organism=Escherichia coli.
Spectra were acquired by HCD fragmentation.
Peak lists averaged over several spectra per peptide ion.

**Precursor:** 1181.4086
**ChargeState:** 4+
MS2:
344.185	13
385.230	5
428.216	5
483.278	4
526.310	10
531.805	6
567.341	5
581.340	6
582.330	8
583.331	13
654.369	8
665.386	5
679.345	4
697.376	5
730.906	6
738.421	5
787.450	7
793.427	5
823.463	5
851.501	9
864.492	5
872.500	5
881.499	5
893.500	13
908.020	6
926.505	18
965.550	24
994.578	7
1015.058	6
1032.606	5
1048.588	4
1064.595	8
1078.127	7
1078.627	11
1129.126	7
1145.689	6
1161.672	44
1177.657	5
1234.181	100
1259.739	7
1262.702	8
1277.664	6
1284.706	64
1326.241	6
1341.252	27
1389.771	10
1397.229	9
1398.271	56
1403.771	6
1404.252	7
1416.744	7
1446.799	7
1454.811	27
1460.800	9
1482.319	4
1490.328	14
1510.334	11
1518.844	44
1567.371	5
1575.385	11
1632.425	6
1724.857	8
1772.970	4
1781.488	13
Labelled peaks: 1015.058 y20²⁺, 1064.595 y21²⁺, 1234.181 y24²⁺, 1284.706 y25²⁺, 1341.252 y26²⁺, 1398.271 y27²⁺, 1454.811 y28²⁺, 1490.328 y29²⁺, 1518.844 y30²⁺, 1575.385 y31²⁺, 1781.488 y35²⁺, 738.421 b7, 851.501 b8, 965.550 b9, 483.278 b9²⁺, 531.805 b10²⁺, 1161.672 b11, 581.340 b11²⁺, 665.386 b13²⁺, 1460.800 b14, 730.906 b14²⁺, 787.450 b15²⁺, 872.500 b17²⁺, 908.020 b18²⁺, 1078.127 b21²⁺, 1389.771 y27-NH3²⁺, 1510.334 y30-NH3²⁺, 1772.970 y35-NH3²⁺, 428.216 int EVAQ, 526.310 int PAMLL, 582.330 int PKDQL, 583.331 int PAMLLG, 1078.627 b21²⁺ iso1
ID: LGVPKDQLNPVPAMLLGALNLTPIEVAQAFQTIASGGNRAPLSALR
Posterior probability: 90%
Modifications: none
Chemical formula: C211H353N59O61S
Residues the ladder does not order: L1-Q7, P12-A13, P23-E25, A27-R46